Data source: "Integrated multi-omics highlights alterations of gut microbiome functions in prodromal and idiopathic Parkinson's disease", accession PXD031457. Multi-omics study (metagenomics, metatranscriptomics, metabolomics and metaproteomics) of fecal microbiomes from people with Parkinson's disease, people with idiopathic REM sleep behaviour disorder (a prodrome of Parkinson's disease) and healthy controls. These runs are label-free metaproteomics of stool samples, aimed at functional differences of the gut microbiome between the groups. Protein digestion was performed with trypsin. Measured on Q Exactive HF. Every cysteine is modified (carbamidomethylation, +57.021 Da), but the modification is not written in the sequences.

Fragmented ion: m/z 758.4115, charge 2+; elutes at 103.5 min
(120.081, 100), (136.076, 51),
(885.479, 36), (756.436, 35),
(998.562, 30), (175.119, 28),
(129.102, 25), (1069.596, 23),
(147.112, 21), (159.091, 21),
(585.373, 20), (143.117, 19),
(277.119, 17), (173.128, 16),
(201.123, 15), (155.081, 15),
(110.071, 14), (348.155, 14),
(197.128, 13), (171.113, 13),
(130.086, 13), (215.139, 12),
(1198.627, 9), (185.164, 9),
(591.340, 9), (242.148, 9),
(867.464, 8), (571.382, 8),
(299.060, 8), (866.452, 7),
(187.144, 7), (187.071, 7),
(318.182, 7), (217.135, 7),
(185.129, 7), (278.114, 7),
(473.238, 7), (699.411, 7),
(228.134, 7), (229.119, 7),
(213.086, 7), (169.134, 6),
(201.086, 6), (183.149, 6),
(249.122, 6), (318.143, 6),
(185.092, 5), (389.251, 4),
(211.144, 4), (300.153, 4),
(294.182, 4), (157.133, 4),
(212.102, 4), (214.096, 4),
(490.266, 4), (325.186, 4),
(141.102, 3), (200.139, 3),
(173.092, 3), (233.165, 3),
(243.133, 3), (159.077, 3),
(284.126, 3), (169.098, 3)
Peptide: GLFEALEGNPVTIR - secure
Molecular formula: C68H110N18O21 | Precursor mass error: -0.6 ppm | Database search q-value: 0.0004 | Measured neutral mass: 1514.808 Da | Residues the ladder does not order: G1-L2, P10-V11, T12-I13
Assigned peaks:
ion	m/z
imm F	120.08
a2	143.12
int. AL-CO	157.13
int. EG-CO	159.08
int. PV-CO	169.13
b2	171.11
int. EA-CO	173.09
int. VT-CO	173.13
y1	175.12
int. AL	185.13
int. EG	187.07
int. TI-CO	187.14
int. PV	197.13
int. EA	201.09
int. VT	201.12
int. NP	212.10
int. TI	215.14
int. LE	243.13
int. FE-CO	249.12
int. FE	277.12
int. LEG	300.15
b3	318.18
int. FEA	348.16
y3	389.25
y5	585.37
y6	699.41
y7	756.44
y8-H2O	867.46
y8	885.48
y9	998.56
y10	1069.60